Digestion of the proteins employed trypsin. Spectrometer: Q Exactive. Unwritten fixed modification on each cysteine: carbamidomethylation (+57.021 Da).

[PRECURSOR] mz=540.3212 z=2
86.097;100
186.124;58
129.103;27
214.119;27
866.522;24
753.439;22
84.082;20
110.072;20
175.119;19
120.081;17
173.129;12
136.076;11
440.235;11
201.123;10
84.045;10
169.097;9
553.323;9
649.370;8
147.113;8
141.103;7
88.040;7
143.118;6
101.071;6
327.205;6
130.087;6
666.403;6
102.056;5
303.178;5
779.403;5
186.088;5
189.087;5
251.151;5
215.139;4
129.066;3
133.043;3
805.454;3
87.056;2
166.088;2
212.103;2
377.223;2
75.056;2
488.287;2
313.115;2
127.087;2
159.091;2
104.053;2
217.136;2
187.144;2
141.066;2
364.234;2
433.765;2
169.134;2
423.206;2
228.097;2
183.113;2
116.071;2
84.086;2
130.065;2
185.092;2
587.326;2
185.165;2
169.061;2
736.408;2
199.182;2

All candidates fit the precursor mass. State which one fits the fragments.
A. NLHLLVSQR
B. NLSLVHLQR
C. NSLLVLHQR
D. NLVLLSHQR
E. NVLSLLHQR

Select E (NVLSLLHQR). The matched b and y ions number 2 for A, 3 for B, 4 for C, 6 for D and 11 for E.

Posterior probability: 99%
Annotation: imm Q-NH3 84.045, imm L/I 86.097, a1 87.056, imm Q 101.071, imm H 110.072, int. LS-CO 173.129, y1 175.119, int. LS-H2O 183.113, a2 186.124, int. LS 201.123, b2 214.119, int. LH 251.151, y2 303.178, b3 327.205, int. LLH 364.234, y6++ 377.223, y3-NH3 423.206, y7++ 433.765, y3 440.235, y4 553.323, y5 666.403, y6-NH3 736.408, y6 753.439, y7 866.522